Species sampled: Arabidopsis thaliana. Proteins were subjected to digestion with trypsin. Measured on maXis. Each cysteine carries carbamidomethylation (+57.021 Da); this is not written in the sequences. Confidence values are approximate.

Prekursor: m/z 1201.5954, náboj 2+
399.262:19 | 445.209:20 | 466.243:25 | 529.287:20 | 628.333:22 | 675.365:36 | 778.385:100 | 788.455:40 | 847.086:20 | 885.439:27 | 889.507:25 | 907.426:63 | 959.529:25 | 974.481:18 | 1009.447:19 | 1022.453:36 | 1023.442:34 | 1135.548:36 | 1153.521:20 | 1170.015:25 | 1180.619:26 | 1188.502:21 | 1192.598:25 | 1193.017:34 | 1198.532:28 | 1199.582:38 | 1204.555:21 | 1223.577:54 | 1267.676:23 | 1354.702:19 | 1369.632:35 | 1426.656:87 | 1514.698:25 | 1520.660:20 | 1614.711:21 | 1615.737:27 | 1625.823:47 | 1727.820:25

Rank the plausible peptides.
LFETALLTSGFSLDEPNTFGSR
Confidence: very high, 99%

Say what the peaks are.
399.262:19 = int. TALL | 445.209:20 = ? | 466.243:25 = y4+ | 529.287:20 = ? | 628.333:22 = ? | 675.365:36 = b6+ | 778.385:100 = y7+ | 788.455:40 = b7+ | 847.086:20 = ? | 885.439:27 = ? | 889.507:25 = b8+ | 907.426:63 = y8+ | 959.529:25 = ? | 974.481:18 = ? | 1009.447:19 = ? | 1022.453:36 = y9+ | 1023.442:34 = ? | 1135.548:36 = y10+ | 1153.521:20 = ? | 1170.015:25 = ? | 1180.619:26 = b11+ | 1188.502:21 = ? | 1192.598:25 = parent-H2O++ | 1193.017:34 = ? | 1198.532:28 = ? | 1199.582:38 = ? | 1204.555:21 = y11-H2O+ | 1223.577:54 = ? | 1267.676:23 = b12+ | 1354.702:19 = ? | 1369.632:35 = y12+ | 1426.656:87 = y13+ | 1514.698:25 = ? | 1520.660:20 = ? | 1614.711:21 = y15+ | 1615.737:27 = ? | 1625.823:47 = ? | 1727.820:25 = y16+

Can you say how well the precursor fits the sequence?
The mass error is -1.6 ppm, as the calculated m/z is 1201.5974.

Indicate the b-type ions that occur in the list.
b6, b7, b8, b11 and b12.

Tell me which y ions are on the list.
y4, y7, y8, y9, y10, y12, y13, y15 and y16.